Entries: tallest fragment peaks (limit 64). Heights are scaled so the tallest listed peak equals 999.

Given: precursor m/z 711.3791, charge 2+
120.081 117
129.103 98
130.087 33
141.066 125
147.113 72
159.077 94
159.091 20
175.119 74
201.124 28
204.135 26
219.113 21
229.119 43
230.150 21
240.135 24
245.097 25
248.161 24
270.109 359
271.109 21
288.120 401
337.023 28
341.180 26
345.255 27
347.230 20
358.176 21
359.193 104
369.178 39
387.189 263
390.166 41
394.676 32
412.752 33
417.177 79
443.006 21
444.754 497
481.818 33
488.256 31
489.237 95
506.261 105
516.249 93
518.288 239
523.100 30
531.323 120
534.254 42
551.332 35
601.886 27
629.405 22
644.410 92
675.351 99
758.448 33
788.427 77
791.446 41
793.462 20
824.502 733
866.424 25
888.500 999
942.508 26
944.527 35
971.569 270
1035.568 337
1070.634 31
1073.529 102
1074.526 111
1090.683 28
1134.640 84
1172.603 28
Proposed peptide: GTEVFPM(ox)LGSVLR
Reliability: high, 99%
Competing matches: none in contention
Modified residues: oxidation on M7; Precursor error: +3.7 ppm; Neutral mass: 1420.744 Da; Residues whose order the peaks leave open: G1-T2, G9-L12
Peaks accounted for: F immonium (120.081); b2-H2O (141.066); b2 (159.077); y1 (175.119); int. EV-CO (201.124); int. EV (229.119); int. PM(ox) (245.097); b3-H2O (270.109); b3 (288.120); a4 (359.193); b4-H2O (369.178); b4 (387.189); y8-CH4SO^2+ (412.752); y8^2+ (444.754); a5 (506.261); b5-H2O (516.249); y9^2+ (518.288); y5 (531.323); b5 (534.254); y6 (644.410); y7 (791.446); y8-CH4SO (824.502); y8 (888.500); y9-CH4SO (971.569); y9 (1035.568); y10-CH4SO (1070.634); y10 (1134.640)

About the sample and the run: This sample is of Homo sapiens origin. Digest: trypsin. Precursor fragmentation: HCD.